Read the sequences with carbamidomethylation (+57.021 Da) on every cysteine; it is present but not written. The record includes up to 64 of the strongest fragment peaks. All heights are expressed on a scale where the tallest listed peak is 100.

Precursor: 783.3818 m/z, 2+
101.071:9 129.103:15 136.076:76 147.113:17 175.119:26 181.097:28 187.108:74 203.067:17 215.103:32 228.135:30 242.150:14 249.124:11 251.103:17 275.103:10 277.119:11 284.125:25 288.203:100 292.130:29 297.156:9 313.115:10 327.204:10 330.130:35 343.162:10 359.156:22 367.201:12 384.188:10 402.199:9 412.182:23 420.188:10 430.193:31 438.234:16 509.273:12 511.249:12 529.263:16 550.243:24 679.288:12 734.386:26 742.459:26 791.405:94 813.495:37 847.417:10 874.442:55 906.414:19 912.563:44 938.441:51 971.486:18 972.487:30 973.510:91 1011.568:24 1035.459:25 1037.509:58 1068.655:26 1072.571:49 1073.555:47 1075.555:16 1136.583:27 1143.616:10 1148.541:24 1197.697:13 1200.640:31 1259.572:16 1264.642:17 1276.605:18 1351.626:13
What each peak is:
288.203	y_2
791.405	y_7
973.510	y_9-CH4SO
136.076	imm(Y)
1037.509	y_9
874.442	y_8-CH4SO
938.441	y_8
430.193	b_5
1200.640	y_12-CH4SO
228.135	int VGA
1136.583	y_10
734.386	y_6
175.119	y_1
284.125	b_3-H2O
412.182	b_5-H2O
359.156	b_4
203.067	b_2
1264.642	y_12
529.263	b_6
511.249	b_6-H2O
1143.616	y_11-CH4SO
327.204	int VGAV
402.199	a_5
Proposed sequence: DSVGAVVM[Oxidation]GPYADLR [99%]
PTMs: oxidation on M8
Formula: C67H108N18O23S
Precursor mass error: -4.1 ppm
Matched intensity: 49%
Cleavages seen: 10 of 14
Taxon: Vibrio cholerae
Precursor neutral mass: 1564.749 Da
Order not fixed by the main ion series: D1-S2, P10-D13
Probable second peptide in the scan: DVDYTGYELAAGYK (2+, m/z 782.86): y_1 147.113, b_2 215.103, b_3 330.130, y_3 367.201, y_4 438.234, y_5 509.273, y_9 971.486

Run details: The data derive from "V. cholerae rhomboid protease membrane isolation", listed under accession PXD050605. Organism: Vibrio cholerae O1 biovar El Tor str. N16961. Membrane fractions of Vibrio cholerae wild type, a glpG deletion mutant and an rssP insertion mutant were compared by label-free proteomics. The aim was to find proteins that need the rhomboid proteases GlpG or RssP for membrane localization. Conditions of this sample: strain: N16961; material: membrane fraction; fraction: gel band 10. Proteolysis was carried out with trypsin. Measured on Orbitrap Fusion Lumos.